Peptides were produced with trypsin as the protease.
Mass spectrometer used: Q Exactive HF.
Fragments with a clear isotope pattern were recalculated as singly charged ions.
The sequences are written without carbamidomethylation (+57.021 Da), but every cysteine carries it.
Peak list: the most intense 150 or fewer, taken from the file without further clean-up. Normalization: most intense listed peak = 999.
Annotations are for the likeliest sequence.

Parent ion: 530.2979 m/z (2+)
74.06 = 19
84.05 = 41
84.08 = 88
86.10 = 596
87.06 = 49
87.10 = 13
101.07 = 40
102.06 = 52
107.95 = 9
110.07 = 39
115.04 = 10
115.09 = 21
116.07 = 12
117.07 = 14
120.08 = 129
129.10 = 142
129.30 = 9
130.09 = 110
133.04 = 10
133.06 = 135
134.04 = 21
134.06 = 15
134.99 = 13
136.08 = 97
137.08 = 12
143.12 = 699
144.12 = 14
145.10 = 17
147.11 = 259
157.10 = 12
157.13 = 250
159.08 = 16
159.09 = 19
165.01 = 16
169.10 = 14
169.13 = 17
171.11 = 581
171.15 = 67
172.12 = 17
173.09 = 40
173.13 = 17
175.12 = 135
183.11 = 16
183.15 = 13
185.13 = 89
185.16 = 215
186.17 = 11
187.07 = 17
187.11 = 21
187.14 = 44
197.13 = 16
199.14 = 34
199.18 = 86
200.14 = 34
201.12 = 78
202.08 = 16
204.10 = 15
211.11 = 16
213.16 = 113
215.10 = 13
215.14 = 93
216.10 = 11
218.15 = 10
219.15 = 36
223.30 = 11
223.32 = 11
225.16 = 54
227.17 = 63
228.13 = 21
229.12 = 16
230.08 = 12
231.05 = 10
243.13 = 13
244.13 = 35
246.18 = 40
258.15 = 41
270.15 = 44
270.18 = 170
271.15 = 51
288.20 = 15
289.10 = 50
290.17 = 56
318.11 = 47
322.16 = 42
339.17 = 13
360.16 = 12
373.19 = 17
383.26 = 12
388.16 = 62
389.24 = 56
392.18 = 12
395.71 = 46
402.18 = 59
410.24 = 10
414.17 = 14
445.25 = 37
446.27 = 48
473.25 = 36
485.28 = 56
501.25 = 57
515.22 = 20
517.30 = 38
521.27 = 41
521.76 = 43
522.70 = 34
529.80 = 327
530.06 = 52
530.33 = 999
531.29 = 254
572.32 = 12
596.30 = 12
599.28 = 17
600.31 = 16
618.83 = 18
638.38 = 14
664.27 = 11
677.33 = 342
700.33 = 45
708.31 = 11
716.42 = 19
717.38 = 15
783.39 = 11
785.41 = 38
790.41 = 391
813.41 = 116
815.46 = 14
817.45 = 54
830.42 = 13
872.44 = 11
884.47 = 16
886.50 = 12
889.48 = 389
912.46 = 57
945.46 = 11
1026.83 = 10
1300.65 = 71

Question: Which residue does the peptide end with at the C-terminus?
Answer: Lysine [K].

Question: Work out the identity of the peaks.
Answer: imm(Q-NH3) = 84.05 | imm(K-NH3) = 84.08 | imm(L/I) = 86.10 | imm(L/I) M+1 = 87.10 | imm(Q) = 101.07 | y1-H2O = 129.10 | y1-NH3 = 130.09 | imm(C(cam)) = 133.04 | a2 = 143.12 | a2 M+1 = 144.12 | y1 = 147.11 | b2 = 171.11 | internal VV-CO = 171.15 | b2 M+1 = 172.12 | internal VL-CO = 185.16 | internal VL-CO M+1 = 186.17 | internal VV = 199.14 | internal QV-CO = 200.14 | internal VL = 213.16 | internal VE(+14.02)-CO = 215.14 | internal QV = 228.13 | internal VE(+14.02) = 243.13 | b3 = 270.18 | internal CQ = 289.10 | y2 = 290.17 | y5(2+) = 339.17 | internal VLC = 373.19 | b4 = 383.26 | internal CQV = 388.16 | y3 = 389.24 | y6(2+) = 395.71 | internal LCQ = 402.18 | y7(2+) = 445.25 | internal VLCQ = 501.25 | y4 = 517.30 | y5 = 677.33 | y6 = 790.41 | y7 = 889.48

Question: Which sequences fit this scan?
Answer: AVVLCQVE(+14.02)K, strong

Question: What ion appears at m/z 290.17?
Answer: The ion observed at m/z 290.17 is y2. It represents the last 2 residues (EK), charge 1+.

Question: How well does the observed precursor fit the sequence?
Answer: The computed m/z is 530.2970; the error is therefore +1.7 ppm.

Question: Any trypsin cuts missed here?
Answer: No site was missed.